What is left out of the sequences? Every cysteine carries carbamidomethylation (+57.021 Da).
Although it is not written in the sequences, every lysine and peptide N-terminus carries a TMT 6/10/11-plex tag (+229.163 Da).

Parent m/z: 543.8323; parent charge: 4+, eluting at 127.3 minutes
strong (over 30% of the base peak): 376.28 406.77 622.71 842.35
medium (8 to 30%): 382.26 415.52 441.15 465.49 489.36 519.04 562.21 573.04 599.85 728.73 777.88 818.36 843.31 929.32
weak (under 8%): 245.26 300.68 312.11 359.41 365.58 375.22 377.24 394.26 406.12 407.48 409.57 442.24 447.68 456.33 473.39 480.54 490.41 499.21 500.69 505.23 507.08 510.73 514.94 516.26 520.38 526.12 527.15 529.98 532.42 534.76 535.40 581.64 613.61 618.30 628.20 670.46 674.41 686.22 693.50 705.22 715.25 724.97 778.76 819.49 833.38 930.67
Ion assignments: 376.28 [y1], 489.36 [y2], 618.30 [y3], 929.32 [y6], 465.49 [y6^2], 514.94 [y7^2], 693.50 [y8^2], 674.41 [b4], 573.04 [b6^2], 622.71 [b7^2], 728.73 [b9^2], 777.88 [b10^2], 842.35 [b11^2], 377.24 [y1 13C], 490.41 [y2 13C]
Likeliest peptide: VESEIKVPDVELK
P(correct): 0.99
Mods: only the fixed ones; Mass error: -1.0 ppm; Intensity explained: 52%; Backbone bonds with an ion: 8 of 12; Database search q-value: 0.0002; Taxon: Homo sapiens; Observed mass: 2171.300 Da; Stretches of unproven order: V1-E4, P8-D9

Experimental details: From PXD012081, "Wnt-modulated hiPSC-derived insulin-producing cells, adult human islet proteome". Sample organism: Homo sapiens. Conditions of this sample: run type: fraction series; material: hiPSC-derived pancreatic endocrine cells and adult pancreatic islets (mixed in TMT pool); extract: basic pH reversed-phase peptide fraction. Cleavage enzyme: trypsin. Which instrument and fragmentation? Orbitrap Fusion and CID. Low-resolution MS/MS; allow 0.5 m/z on fragment masses.